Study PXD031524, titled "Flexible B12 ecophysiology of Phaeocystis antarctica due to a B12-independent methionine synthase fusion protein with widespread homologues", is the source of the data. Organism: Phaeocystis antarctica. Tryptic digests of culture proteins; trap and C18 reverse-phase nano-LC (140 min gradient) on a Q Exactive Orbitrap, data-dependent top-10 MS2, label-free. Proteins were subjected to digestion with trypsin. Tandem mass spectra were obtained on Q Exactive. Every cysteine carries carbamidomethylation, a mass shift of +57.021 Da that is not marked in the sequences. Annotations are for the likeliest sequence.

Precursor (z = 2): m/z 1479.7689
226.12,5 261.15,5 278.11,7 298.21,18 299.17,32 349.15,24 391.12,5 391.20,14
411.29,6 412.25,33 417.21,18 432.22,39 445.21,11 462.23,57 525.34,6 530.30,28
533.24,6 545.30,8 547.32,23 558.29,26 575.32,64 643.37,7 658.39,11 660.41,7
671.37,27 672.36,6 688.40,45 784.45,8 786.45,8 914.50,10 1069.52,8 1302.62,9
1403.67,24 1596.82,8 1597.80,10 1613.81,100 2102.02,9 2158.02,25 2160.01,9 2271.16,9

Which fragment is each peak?
261.15,y(2) +NK
432.22,y(4) +GN
545.30,y(5) +L
658.39,y(6) +L
786.45,y(7) +Q
914.50,y(8) +Q
1403.67,y(12)
1613.81,y(14) +PI
2158.02,y(20)
2271.16,y(21) +I
391.20,b(3) +IYN
462.23,b(4) +A
575.32,b(5) +L
688.40,b(6) +I
1596.82,y(14)-NH3
445.21,b(4)-NH3
558.29,b(5)-NH3
671.37,b(6)-NH3
784.45,b(7)-NH3
547.32,a(5)
660.41,a(6)
278.11,internal YN
298.21,internal ALI
299.17,internal NAL
349.15,internal YNA
391.12,internal TCE
411.29,internal ALII
412.25,internal NALI

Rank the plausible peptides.
IYNALIIGSGDEVPITCEVQQLLGNNK (very high)

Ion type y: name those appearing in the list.
y2, y4, y5, y6, y7, y8, y12, y14, y20 and y21.

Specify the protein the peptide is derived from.
ATP synthase subunit beta (atpB, G9FI98), residues 31 to 57.